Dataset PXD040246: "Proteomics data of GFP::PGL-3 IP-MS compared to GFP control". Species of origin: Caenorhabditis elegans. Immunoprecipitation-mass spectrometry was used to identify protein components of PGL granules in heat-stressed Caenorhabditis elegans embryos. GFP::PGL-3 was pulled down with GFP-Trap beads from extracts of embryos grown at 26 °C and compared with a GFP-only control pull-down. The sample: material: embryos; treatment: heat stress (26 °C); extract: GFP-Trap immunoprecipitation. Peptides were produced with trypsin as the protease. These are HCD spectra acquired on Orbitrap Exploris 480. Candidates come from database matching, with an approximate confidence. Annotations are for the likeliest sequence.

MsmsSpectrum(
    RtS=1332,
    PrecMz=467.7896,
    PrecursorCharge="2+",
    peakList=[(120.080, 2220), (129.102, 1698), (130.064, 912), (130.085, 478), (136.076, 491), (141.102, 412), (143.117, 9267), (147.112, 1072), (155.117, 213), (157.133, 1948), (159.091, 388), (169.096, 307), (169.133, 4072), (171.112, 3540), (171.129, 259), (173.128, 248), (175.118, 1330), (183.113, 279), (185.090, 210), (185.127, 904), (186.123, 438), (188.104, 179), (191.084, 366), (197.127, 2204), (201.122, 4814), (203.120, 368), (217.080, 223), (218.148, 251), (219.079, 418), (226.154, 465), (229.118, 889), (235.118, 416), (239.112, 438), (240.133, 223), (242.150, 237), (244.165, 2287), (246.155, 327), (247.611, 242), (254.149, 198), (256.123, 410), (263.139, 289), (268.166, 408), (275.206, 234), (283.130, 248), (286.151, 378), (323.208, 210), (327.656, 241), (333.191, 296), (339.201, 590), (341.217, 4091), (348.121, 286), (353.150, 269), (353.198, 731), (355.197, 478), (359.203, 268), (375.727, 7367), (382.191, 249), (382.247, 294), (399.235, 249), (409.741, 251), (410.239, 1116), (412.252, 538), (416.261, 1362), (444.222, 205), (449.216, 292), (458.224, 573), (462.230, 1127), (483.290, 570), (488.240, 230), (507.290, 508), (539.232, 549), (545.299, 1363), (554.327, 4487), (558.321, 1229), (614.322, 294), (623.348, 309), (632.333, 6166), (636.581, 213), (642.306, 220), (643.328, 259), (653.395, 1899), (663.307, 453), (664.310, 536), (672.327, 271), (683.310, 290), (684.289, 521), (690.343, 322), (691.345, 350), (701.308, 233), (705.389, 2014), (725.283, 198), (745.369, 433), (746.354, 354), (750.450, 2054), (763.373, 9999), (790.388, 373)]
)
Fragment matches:
mz,ion
147.112,y1
244.165,y2
341.217,y3
412.252,y4
483.290,y5
242.150,y5^2+
554.327,y6
653.395,y7
750.450,y8
375.727,y8^2+
185.127,b2
129.102,y1-H2O
130.085,y1-NH3
226.154,y2-H2O
323.208,y3-H2O
157.133,a2
240.133,internal AAP
268.166,internal APV
339.201,internal APVA
410.239,internal PVAAA
507.290,internal PVAAAP
Potential peptides:
1. LAPVAAAPPK (confidence 0.99)
Molecular formula: C44H75N11O11
Error: -0.1 ppm
Backbone bonds with an ion: 8 of 9
Protein match: ADP-ribosylation factor GTPase-activating protein 1 (CELE_K02B12.7, P90904)
Species: Caenorhabditis elegans
Measured neutral mass: 933.565 Da
Order not shown by the fragments: L1-A2